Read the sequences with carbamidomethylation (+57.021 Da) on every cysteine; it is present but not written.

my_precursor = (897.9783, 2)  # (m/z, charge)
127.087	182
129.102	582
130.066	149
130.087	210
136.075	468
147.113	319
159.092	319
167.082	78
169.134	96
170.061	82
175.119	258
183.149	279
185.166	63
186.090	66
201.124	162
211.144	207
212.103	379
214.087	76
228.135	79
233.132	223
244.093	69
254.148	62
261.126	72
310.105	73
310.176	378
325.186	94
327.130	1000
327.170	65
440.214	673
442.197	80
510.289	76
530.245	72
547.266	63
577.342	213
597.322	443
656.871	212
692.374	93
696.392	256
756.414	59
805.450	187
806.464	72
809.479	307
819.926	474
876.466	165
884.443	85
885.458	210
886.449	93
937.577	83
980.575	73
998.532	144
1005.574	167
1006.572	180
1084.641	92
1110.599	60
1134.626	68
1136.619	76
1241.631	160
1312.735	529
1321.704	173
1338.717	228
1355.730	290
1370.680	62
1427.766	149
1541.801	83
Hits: no reliable match
Neutral mass: 1793.942 Da

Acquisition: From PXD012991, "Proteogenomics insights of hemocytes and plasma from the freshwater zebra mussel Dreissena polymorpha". The sample was sourced from Dreissena polymorpha. Digestion was done with trypsin. The instrument in this experiment was Q Exactive.